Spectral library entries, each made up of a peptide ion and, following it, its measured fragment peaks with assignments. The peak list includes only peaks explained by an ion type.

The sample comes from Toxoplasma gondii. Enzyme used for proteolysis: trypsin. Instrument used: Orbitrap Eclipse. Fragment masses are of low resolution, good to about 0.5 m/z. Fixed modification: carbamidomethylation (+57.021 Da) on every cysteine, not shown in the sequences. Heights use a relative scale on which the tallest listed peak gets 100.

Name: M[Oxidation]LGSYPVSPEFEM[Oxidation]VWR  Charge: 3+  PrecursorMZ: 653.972
136.08 / 27 "immonium Y"; 175.16 / 19 "y1"; 261.20 / 18 "b2"; 344.30 / 22 "y2-NH3"; 426.35 / 21 "b8 2+"; 539.35 / 35 "b10 2+"; 550.35 / 36 "b5-H2O"; 555.36 / 100 "y8 2+"; 568.28 / 53 "b5"; 607.44 / 30 "y4";
665.28 / 22 "b6"; 736.51 / 27 "y5"; 883.53 / 38 "y6"; 948.61 / 24 "b9"; 1012.59 / 25 "y7"; 1109.74 / 36 "y8"; 1110.66 / 27 "y8 M+1"; 1196.74 / 21 "y9"
Chance of being right: 0.99

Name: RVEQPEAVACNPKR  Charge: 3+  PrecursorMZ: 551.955
129.05 / 71 "a1"; 157.07 / 31 "y1-H2O"; 175.01 / 74 "y1"; 305.72 / 38 "b5 2+"; 370.46 / 24 "b6 2+"; 458.51 / 23 "y8 2+"; 513.24 / 100 "b4"; 674.41 / 25 "y5"; 739.54 / 49 "b6"; 745.52 / 43 "y6";
746.48 / 21 "y6 M+1"; 810.47 / 24 "b7"; 844.52 / 23 "y7"; 915.59 / 31 "y8"
Chance of being right: 0.99

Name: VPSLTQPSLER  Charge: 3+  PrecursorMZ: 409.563
86.03 / 99 "immonium L/I"; 158.12 / 21 "y1-NH3"; 175.13 / 100 "y1"; 197.15 / 21 "b2"; 284.23 / 23 "b3"; 304.19 / 23 "y2"; 362.17 / 24 "b7 2+"; 379.27 / 86 "b4-H2O"; 380.35 / 27 "b4-H2O M+1"; 397.29 / 15 "b4";
399.22 / 13 "y3-H2O"; 417.31 / 41 "y3"; 498.40 / 12 "b5"; 504.30 / 55 "y4"; 505.32 / 16 "y4 M+1"; 601.40 / 87 "y5"; 602.41 / 18 "y5 M+1"
Chance of being right: 0.99

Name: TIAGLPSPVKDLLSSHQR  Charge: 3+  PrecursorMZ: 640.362
175.12 / 5 "y1"; 187.15 / 58 "a2"; 215.07 / 15 "b2"; 325.21 / 9 "b4-H2O"; 343.18 / 8 "b4"; 438.40 / 5 "b5-H2O"; 527.38 / 5 "y4"; 542.51 / 10 "y9 2+"; 614.41 / 15 "y5"; 615.49 / 5 "y5 M+1";
723.68 / 9 "y13-H2O 2+"; 727.36 / 5 "y6"; 732.66 / 70 "y13 2+"; 789.36 / 13 "y14 2+"; 817.52 / 18 "y15 2+"; 840.68 / 7 "y7"; 853.23 / 100 "y16 2+"; 955.65 / 7 "y8"; 1279.71 / 5 "y11"
Chance of being right: 0.99